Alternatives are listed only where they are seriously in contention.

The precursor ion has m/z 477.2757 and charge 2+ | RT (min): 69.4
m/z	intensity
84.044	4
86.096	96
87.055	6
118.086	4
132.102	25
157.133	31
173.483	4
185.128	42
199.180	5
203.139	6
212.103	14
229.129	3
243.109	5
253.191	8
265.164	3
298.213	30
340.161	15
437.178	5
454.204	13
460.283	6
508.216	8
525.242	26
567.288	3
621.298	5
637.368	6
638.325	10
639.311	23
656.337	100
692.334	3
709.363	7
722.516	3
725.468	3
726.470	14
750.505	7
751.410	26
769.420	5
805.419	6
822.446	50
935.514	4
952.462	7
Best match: ALIPNQNAL (0.99)
Formula: C42H72N12O13 | Share of listed intensity explained: 82% | Cleavages seen: 5 of 8 | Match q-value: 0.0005 | Protein match: Centromere protein Q (CENPQ, Q7L2Z9) | Position in protein: 230-238 | Neutral mass: 952.537 Da | Residues the ladder does not order: A1-L2, P4-Q6
Peak annotations: {"imm(Q-NH3)": 84.04, "imm(L/I)": 86.10, "imm(N)": 87.06, "y1": 132.10, "a2": 157.13, "b2": 185.13, "y2": 203.14, "PN internal": 212.10, "NQ internal": 243.11, "b3": 298.21, "PNQ internal": 340.16, "PNQN internal": 454.20, "PNQNA internal": 525.24, "b6": 637.37, "y6-NH3": 639.31, "y6": 656.34, "b7": 751.41, "y7": 769.42, "b8-NH3": 805.42, "b8": 822.45}

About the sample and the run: Sample species: Homo sapiens. Recorded for this sample: run type: fraction series; strain: SK-N-MC expressing HLA-A*02:01; material: cells; health: Ewing sarcoma; treatment: untreated; extract: HLA class I peptides (bb7.2 immunoprecipitation); fraction: 9. These peptides were analyzed without prior protease digestion. Instrument = Orbitrap Fusion.